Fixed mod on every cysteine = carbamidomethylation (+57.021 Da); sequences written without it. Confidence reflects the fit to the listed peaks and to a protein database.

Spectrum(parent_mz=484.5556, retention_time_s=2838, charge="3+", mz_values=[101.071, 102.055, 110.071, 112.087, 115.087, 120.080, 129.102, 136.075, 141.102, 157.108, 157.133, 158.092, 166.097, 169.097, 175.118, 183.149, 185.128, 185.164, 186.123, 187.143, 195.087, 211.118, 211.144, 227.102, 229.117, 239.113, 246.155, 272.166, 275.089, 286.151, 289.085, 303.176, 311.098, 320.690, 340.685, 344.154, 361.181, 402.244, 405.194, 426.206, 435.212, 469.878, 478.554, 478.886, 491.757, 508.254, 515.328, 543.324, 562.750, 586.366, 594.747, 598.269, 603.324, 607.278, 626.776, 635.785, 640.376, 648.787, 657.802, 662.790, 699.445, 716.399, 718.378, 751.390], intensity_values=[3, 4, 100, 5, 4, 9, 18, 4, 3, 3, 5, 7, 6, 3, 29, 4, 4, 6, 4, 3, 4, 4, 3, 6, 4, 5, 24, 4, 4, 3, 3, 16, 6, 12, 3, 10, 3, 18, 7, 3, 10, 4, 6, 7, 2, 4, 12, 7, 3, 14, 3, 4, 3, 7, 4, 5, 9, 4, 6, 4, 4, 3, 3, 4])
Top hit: HTASGELPLFDAR with a calcium ion in place of two protons (+37.947 Da); the site is not settled
How sure: probable
Other possibilities: nothing close
Source protein: Putative Nitrite oxidoreductase, cytochrome c containing membrane subunit (NITMOv2_3640, A0A0K2GHE3)
Species: Nitrospira moscoviensis
Precursor neutral mass: 1450.645 Da
Labelled peaks: 175.118 -> y1, 246.155 -> y2, 361.181 -> y3, 508.254 -> y4, 718.378 -> y6, 607.278 -> y11²⁺, 657.802 -> y12²⁺, 239.113 -> b2, 311.098 -> b6²⁺, 157.108 -> y1-H2O, 158.092 -> y1-NH3, 344.154 -> y3-NH3, 603.324 -> y5-H2O, 562.750 -> y10-H2O²⁺, 598.269 -> y11-H2O²⁺, 648.787 -> y12-H2O²⁺, 594.747 -> b11-H2O²⁺, 211.118 -> a2, 478.554 -> precursor-H2O³⁺, 478.886 -> precursor-NH3³⁺, 183.149 -> internal LP-CO, 211.144 -> internal LP, 110.071 -> imm H, 112.087 -> imm R-NH3, 120.080 -> imm F

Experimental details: Taxon: Nitrospira moscoviensis. The sample: run type: fraction series; strain: M-1; genome: NZ_CP011801.1; material: cells; medium: NOB mineral salts medium with nitrite; setting: membrane bioreactor, steady state; extract: soluble protein fraction, high pH reversed-phase fractionated; fraction: high pH fraction 4. Proteolysis: trypsin. Instrument = Q Exactive.